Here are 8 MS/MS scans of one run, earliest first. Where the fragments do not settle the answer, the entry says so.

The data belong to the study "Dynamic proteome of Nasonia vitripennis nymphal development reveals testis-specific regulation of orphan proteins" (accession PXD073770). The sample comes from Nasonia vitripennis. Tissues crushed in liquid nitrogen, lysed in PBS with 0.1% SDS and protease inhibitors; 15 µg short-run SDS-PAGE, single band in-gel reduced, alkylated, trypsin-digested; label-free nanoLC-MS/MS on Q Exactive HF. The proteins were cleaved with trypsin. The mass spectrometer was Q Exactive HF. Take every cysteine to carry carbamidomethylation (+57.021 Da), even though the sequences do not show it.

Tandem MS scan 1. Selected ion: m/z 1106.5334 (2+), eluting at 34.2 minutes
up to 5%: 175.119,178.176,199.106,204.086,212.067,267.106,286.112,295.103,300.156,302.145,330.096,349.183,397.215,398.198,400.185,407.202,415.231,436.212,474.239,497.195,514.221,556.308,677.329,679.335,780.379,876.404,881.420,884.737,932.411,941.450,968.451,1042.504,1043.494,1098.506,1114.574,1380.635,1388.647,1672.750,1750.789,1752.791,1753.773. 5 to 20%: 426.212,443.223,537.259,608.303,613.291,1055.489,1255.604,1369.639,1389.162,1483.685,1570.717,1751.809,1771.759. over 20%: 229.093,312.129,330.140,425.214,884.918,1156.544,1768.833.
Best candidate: NNTIPTSNNVTSSTTAATSSSR as its M+1 isotope
ID confidence: confident, 99%
Other candidates: none in contention
Modified residues: none
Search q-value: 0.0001
Measured neutral mass: 2211.052 Da (M+1 peak)
Matched peaks:
1768.833 y18
312.129 b3-H2O
229.093 b2
884.918 y18++
330.140 b3
1156.544 b11
425.214 b4-H2O
1055.489 y11
608.303 y6
1751.809 y18-NH3
1369.639 y14
537.259 y5
613.291 int PTSNNV
1570.717 y16
1483.685 y15
443.223 b4
1255.604 y13
968.451 y10
780.379 y8
881.420 y9
436.212 y4
1750.789 y18-H2O
514.221 int PTSNN
212.067 b2-NH3
876.404 y18-NH3++
679.335 y7
349.183 y3
175.119 y1
302.145 a3
941.450 y19++
199.106 int PT

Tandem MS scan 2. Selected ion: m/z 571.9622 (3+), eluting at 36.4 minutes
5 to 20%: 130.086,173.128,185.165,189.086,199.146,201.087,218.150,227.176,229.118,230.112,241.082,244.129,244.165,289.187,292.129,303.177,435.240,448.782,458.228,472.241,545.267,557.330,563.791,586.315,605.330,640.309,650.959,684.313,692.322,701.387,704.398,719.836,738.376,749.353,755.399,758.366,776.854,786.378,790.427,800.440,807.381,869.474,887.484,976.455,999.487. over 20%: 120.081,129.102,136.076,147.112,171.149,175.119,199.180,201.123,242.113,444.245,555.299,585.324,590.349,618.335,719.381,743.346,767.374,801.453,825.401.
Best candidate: LLAEYFAHPDHRDK as its M+2 isotope
ID confidence: possible, 55%
Other candidates: other (possible, 45%)
Measured neutral mass: 1712.865 Da (M+2 peak)
Matched peaks:
129.102 y1-H2O
136.076 Y immonium
199.180 a2
555.299 y4
743.346 y12++
147.112 y1
767.374 y6
120.081 F immonium
719.381 b6-H2O
130.086 y1-NH3
227.176 b2
244.129 y2-H2O

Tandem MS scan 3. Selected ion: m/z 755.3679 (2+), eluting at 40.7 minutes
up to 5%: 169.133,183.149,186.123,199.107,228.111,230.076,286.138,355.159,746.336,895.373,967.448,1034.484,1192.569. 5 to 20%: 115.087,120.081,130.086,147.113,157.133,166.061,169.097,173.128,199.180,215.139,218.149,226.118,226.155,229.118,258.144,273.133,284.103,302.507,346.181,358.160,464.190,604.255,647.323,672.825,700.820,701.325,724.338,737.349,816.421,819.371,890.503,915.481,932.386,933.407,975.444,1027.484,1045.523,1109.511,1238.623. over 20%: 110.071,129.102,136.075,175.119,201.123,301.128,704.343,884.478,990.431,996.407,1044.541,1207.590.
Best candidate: YHYEVLVNEGER as its M+2 isotope
ID confidence: confident, 99%
Other candidates: none in contention
Modified residues: none
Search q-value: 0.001
Measured neutral mass: 1508.721 Da (M+2 peak)
Matched peaks:
301.128 b2
1207.590 y10
110.071 H immonium
175.119 y1
136.075 Y immonium
1044.541 y9
273.133 a2
816.421 y7
464.190 b3
915.481 y8
672.825 y11++

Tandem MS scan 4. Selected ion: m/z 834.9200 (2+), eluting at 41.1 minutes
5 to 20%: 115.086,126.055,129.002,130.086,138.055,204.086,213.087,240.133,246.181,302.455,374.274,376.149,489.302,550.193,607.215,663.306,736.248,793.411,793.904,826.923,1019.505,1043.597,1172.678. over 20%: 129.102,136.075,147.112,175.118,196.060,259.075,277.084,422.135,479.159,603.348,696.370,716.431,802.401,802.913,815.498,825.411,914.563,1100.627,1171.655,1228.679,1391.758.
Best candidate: EM[+15.9949]YGAGEVVLNDKVK as its M+1 isotope
ID confidence: confident, 99%
Other candidates: none in contention
Modified residues: oxidation on M2
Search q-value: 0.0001
Measured neutral mass: 1667.825 Da (M+1 peak)
Matched peaks:
129.102 y1-H2O
1100.627 y10
815.498 y7
277.084 b2
259.075 b2-H2O
479.159 b4-H2O
1391.758 y13
716.431 y6
914.563 y8
136.075 Y immonium
825.411 parent-H2O++
1228.679 y12
1171.655 y11
696.370 y13++
147.112 y1
422.135 b3-H2O
603.348 y5
374.274 y3
213.087 b2-CH4SO
550.193 b5-H2O
736.248 b7-H2O
1043.597 y9
489.302 y4
246.181 y2
130.086 y1-NH3
607.215 b6-H2O
376.149 b3-CH4SO

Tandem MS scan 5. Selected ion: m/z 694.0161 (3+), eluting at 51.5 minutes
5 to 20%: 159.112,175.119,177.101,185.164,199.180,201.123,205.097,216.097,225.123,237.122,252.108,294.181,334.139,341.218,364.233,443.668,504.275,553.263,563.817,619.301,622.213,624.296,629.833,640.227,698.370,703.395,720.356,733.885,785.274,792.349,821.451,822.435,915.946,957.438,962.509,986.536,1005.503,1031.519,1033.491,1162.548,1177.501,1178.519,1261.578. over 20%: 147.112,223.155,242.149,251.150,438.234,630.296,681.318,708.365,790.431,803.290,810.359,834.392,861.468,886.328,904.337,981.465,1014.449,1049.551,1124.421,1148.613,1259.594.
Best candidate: HLLTQDLPEDW[+31.9898]DKNPVK
ID confidence: unlikely, 30%
Other candidates: other (likely, 70%)
Measured neutral mass: 2079.026 Da
Matched peaks:
708.365 b6
1259.594 y10
251.150 b2
147.112 y1
630.296 y10++
223.155 a2
821.451 b7
1033.491 y8
364.233 b3

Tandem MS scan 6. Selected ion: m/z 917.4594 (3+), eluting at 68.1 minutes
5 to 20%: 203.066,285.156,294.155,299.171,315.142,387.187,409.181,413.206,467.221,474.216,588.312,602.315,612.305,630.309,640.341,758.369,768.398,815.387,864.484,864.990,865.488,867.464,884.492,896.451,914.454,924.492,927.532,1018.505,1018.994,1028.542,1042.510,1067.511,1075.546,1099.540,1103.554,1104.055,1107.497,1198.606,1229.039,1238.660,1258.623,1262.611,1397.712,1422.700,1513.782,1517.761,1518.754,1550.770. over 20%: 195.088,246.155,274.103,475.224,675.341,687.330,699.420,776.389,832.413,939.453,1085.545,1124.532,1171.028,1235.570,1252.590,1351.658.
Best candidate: SDALSGVQGVQGVQAVQGQYTSINDAR as its M+2 isotope
ID confidence: confident, 99%
Other candidates: none in contention
Modified residues: none
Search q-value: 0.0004
Measured neutral mass: 2749.356 Da (M+2 peak)
Matched peaks:
1124.532 y10
1252.590 y11
776.389 y7
939.453 y8
675.341 y6
246.155 y2
274.103 b3
1235.570 y11-NH3
475.224 y4
1351.658 y12
1067.511 y9
630.309 b7
1198.606 b13
1422.700 y13
285.156 int GVQ
914.454 b10
588.312 y5
758.369 b8
815.387 b9
1550.770 y14
387.187 b4
1042.510 b11
1099.540 b12
612.305 b7-H2O
474.216 b5
1107.497 y10-NH3
1397.712 b15
299.171 int VQA
602.315 a7
896.451 b10-H2O
203.066 b2

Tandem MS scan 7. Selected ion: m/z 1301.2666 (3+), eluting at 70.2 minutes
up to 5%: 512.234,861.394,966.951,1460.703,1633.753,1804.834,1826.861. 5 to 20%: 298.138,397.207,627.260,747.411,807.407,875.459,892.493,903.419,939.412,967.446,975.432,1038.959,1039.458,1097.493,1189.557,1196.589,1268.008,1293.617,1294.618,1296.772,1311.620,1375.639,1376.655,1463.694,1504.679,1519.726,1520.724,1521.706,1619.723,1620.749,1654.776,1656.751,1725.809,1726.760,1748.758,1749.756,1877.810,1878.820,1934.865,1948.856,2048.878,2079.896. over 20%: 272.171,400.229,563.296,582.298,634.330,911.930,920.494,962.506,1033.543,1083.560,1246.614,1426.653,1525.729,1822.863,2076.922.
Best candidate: ARPQEPQIYYEEDEEAQPAEVDDYASQIAYQPR as its M+3 isotope
ID confidence: confident, 99%
Other candidates: none in contention
Modified residues: none
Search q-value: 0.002
Measured neutral mass: 3900.778 Da (M+3 peak)
Matched peaks:
1822.863 y16
2076.922 b17
1426.653 y12
634.330 y5
272.171 y2
400.229 y3
1083.560 b9
920.494 b8
962.506 y8
1525.729 y13
1033.543 y9
911.930 y16++
563.296 y4
1246.614 b10
582.298 b5
1196.589 y10
747.411 y6
1878.820 b15 13C
1311.620 y11
1948.856 b16
1654.776 y14
1504.679 b12
1619.723 b13
939.412 b15++
1749.756 b14 13C
807.407 b7
1375.639 b11
1039.458 b17++ 13C
298.138 int PAE
397.207 int PAEV
627.260 int PAEVDD
1294.618 y11-NH3
875.459 y7
1877.810 b15
1748.758 b14
892.493 a8
1725.809 y15
967.446 y17-NH3++
903.419 y16-NH3++
1038.959 b17++
1293.617 y11-H2O
966.951 y17-H2O++
512.234 int PAEVD
1804.834 y16-H2O

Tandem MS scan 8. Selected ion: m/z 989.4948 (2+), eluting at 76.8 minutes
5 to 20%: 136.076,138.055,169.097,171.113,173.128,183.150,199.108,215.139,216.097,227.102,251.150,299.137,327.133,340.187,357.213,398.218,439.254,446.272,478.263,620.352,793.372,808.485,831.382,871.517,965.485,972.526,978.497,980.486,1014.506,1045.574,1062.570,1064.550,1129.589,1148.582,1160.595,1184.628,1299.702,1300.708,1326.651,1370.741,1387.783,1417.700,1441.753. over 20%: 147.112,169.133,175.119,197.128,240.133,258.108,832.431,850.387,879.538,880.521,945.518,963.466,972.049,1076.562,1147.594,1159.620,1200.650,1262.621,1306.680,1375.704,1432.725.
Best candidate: VSGSSQGIDALLGCNCLVK
ID confidence: confident, 99%
Other candidates: none in contention
Modified residues: only the fixed ones
Precursor mass error: +4.6 ppm
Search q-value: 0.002
Measured neutral mass: 1976.975 Da
Termini: one end was not made by the enzyme
Matched peaks:
850.387 y7
1262.621 y11
963.466 y8
1432.725 y13
1076.562 y9
1147.594 y10
1375.704 y12
147.112 y1
980.486 parent-H2O++
793.372 y6
169.097 b2-H2O
831.382 b9